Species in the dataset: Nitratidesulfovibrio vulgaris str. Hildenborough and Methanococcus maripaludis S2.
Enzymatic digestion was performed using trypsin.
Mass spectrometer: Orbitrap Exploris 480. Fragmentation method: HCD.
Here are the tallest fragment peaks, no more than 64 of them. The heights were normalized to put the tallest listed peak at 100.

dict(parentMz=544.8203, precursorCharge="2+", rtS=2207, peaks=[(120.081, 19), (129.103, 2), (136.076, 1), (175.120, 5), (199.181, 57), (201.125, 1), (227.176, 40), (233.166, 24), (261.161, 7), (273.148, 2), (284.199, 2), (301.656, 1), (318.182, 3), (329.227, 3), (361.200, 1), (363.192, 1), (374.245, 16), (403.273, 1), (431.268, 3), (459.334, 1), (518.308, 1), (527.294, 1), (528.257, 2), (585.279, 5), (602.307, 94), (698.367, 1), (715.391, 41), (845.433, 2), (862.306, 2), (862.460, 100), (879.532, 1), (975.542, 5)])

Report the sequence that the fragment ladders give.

The precursor's neutral mass is 1087.626 Da, given m/z 544.8203 and charge 2+.

y ions, from the C-terminus, starting at water plus a proton (19.018):
y1 175.120: +156.102 = R
y2 361.200: +186.080 = W
y(n) 602.307: +241.107 = an open gap
y(n) 715.391: +113.084 = L/I
y(n) 862.460: +147.069 = F
y(n) 975.542: +113.082 = L/I
Taking the last y ion from MH+ leaves 113.09 = L/I

Reading the b ions from the N-terminus, with a proton (1.007) as the start:
b2 227.176: +226.169 = maybe L/I + L/I
b3 374.245: +147.069 = F

Together the steps give LLFL<241.107>WR, with each open stretch written as its mass. Mass does not tell L from I, so L stands for either.

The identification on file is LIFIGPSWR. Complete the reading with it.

The gap of 241.107 is GPS, calculated 241.106.
Total: 1087.618 Da calculated, 1087.626 Da from the precursor.

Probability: 99%
Peak labels: 120.081 -> imm. F, 175.120 -> y1+, 199.181 -> a2+, 227.176 -> b2+, 233.166 -> int IF-CO, 261.161 -> int IF, 273.148 -> y4++, 301.656 -> y5++, 318.182 -> int FIG, 361.200 -> y2+, 374.245 -> b3+, 431.268 -> int IFIG, 528.257 -> y4-NH3+, 585.279 -> y5-NH3+, 602.307 -> y5+, 698.367 -> y6-NH3+, 715.391 -> y6+, 845.433 -> y7-NH3+, 862.460 -> y7+, 975.542 -> y8+